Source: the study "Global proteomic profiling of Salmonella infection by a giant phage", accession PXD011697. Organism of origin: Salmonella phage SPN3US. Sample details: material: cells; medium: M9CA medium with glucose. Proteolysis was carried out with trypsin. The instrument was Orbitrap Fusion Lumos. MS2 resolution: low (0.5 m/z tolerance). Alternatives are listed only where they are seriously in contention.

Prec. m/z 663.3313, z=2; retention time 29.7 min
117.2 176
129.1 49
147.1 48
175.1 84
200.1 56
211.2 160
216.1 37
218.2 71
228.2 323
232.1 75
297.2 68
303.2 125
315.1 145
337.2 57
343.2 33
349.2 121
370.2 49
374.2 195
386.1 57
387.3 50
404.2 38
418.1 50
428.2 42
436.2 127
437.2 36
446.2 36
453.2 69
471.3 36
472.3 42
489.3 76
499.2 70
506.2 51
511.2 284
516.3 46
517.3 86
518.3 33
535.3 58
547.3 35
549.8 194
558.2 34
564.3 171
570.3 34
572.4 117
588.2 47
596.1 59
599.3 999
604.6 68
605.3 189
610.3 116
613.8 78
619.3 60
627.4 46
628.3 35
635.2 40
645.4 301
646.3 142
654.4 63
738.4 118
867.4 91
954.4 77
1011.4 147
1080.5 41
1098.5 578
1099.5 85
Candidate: VQSGSEQVHAAGR [very strong, 99%]
Modified residues: none; Molecular formula: C53H88N20O20; Calculated monoisotopic mass: 1324.6484 Da; Precursor error: -0.2 ppm; Share of listed intensity explained: 45%; Neutral mass: 1324.648 Da
Marked peaks: y1 = 175.1; y2 = 232.1; y3 = 303.2; y4 = 374.2; y5 = 511.2; y6 = 610.3; y7 = 738.4; y8 = 867.4; y9 = 954.4; y10 = 1011.4; y10(2+) = 506.2; y11 = 1098.5; y11(2+) = 549.8; y12(2+) = 613.8; b2 = 228.2; b3 = 315.1; b6 = 588.2; y11-H2O = 1080.5; b2-NH3 = 211.2; b3-H2O = 297.2; b6-H2O = 570.3; a2 = 200.1; precursor-H2O(2+) = 654.4; y11 13C = 1099.5